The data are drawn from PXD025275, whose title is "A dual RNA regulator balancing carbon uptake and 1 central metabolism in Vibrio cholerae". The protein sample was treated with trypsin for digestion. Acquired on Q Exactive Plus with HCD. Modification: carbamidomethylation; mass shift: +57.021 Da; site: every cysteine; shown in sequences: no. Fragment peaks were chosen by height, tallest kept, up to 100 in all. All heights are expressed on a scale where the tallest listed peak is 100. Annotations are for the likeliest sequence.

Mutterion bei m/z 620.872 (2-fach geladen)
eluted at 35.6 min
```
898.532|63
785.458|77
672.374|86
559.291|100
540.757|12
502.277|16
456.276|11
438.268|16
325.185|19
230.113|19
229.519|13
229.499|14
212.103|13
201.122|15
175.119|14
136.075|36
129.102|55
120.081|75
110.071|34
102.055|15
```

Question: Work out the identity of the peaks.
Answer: y1+ at 175.119 | y6+ at 502.277 | y7+ at 559.291 | y8+ at 672.374 | y9+ at 785.458 | y10+ at 898.532 | b3+ at 230.113 | b5+ at 456.276 | b3-H2O+ at 212.103 | b4-H2O+ at 325.185 | b5-H2O+ at 438.268

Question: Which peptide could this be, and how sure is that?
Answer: GATILLIGAGGAAR (confidence 99%)

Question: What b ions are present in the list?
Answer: b3 and b5.

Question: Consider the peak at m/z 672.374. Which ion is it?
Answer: That peak, m/z 672.374, is y8+: the last 8 residues (IGAGGAAR), charge 1+.

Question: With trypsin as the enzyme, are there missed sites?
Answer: It has none.

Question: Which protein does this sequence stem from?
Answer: Shikimate dehydrogenase (NADP(+)) (aroE, Q9KVT3), residues 123 to 136.